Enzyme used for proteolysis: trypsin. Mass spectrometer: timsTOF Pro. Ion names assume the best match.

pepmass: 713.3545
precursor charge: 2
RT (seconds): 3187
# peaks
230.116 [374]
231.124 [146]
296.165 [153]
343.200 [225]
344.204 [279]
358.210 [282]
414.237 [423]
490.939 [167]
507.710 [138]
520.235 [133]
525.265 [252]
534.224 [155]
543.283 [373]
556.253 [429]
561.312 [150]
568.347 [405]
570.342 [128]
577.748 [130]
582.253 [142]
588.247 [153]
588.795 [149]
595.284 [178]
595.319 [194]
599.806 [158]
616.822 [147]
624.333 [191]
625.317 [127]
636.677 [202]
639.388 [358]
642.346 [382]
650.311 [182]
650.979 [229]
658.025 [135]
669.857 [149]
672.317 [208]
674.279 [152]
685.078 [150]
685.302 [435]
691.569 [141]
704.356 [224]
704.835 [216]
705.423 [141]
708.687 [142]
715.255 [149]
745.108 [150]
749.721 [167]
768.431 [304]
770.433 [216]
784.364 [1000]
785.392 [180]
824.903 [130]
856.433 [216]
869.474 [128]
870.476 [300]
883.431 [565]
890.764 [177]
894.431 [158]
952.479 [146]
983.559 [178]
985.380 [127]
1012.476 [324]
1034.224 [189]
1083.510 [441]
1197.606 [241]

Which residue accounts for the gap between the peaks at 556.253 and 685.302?
The peaks are 129.049 apart, matching glutamate (E) with residue mass 129.043.

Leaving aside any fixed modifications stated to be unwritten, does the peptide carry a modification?
Yes, as follows: oxidation on M10.

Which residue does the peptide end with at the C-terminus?
The residue is arginine (R).

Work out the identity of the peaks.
[(230.116, "b2"), (343.200, "b3"), (414.237, "b4"), (525.265, "b5-H2O"), (543.283, "b5"), (556.253, "y4"), (624.333, "b6-H2O"), (625.317, "b6-NH3"), (642.346, "b6"), (685.302, "y5"), (704.356, "precursor-H2O²⁺"), (704.835, "precursor-NH3²⁺"), (784.364, "y6"), (883.431, "y7"), (1012.476, "y8"), (1083.510, "y9")]

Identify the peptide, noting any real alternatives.
TQLAEVVESM(+15.99)FR (confidence 99%)

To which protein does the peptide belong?
NAD(P)H oxidase (H2O2-forming) (DUOX1, E1BMK1), residues 894 to 905 (other genes whose proteins hold it: 1).

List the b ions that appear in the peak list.
b2, b3, b4, b5 and b6.